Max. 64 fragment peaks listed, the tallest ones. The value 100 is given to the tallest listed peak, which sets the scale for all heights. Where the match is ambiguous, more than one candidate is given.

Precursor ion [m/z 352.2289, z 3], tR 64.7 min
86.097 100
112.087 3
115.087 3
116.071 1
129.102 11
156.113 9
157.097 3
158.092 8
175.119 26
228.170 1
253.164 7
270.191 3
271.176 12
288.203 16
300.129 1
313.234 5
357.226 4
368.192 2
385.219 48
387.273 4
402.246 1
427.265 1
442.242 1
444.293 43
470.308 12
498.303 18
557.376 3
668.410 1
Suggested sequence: LRDILGVLR
Estimated confidence: very high, 99%
Formula: C47H87N15O12
Precursor mass error: -0.9 ppm
Share of listed intensity explained: 93%
Cleavages seen: 7 of 8
Neutral mass: 1053.665 Da
Identified fragments: 86.10 is immonium L/I, 112.09 is immonium R-NH3, 129.10 is GV-CO internal, 157.10 is GV internal, 158.09 is y1-NH3, 175.12 is y1, 253.16 is b2-NH3, 270.19 is b2, 271.18 is y2-NH3, 288.20 is y2, 357.23 is a3, 368.19 is b3-NH3, 385.22 is b3, 387.27 is y3, 427.27 is y4-NH3, 444.29 is y4, 470.31 is a4, 498.30 is b4, 557.38 is y5, 668.41 is b6

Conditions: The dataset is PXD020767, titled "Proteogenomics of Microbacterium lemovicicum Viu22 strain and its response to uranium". The sample material stems from Microbacterium sp. LEw-1055. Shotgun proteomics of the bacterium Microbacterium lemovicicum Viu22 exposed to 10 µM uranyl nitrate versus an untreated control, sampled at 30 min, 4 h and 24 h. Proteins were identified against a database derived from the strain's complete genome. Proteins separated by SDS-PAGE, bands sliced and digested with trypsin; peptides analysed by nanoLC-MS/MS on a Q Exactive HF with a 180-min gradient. Conditions of this sample: strain: Viu22. The enzyme used for digestion was trypsin. Analysis was carried out on Q Exactive HF.